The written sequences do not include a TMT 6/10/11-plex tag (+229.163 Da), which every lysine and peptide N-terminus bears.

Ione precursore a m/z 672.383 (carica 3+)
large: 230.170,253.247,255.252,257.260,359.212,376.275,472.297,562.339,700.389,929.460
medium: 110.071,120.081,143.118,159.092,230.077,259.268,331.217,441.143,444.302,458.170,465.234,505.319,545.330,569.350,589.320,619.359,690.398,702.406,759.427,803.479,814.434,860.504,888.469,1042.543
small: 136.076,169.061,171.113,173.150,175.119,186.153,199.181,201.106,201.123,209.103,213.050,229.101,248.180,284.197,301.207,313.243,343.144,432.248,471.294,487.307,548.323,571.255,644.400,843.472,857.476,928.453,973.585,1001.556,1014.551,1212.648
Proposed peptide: EIPMNDLIGLQGEK
Estimated confidence: 99%
Formula: C83[13C]8H153N19[15N]2O27S
Calculated mass: 2014.1175 Da
Share of listed intensity explained: 68%
Bonds covered: 13 of 13
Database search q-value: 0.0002
Source protein: Alpha-dioxygenase PIOX (alphaDOX1, Q5GQ66)
Organism: Pisum sativum
Precursor neutral mass: 2014.127 Da
Stretches of unproven order: none
Annotation:
376.275 → y1
505.319 → y2
562.339 → y3
690.398 → y4
803.479 → y5
860.504 → y6
973.585 → y7
359.212 → b1
472.297 → b2
569.350 → b3
700.389 → b4
814.434 → b5
929.460 → b6
1042.543 → b7
1212.648 → b9
487.307 → y2-H2O
843.472 → y6-NH3
331.217 → a1
444.302 → a2
1014.551 → a7
143.118 → int(IG-CO)
171.113 → int(IG)
201.106 → int(PM-CO)
229.101 → int(PM)
230.077 → int(ND)
284.197 → int(LIG)
343.144 → int(PMN)
458.170 → int(PMND)
571.255 → int(PMNDL)
230.170 → whole tag

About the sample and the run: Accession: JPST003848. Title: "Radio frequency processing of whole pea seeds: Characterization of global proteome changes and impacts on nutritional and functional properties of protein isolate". This sample is of Lathyrus oleraceus subsp. oleraceus origin. Conditions of this sample: material: seed protein isolate. For digestion, trypsin was used. For these measurements the instrument was Q Exactive.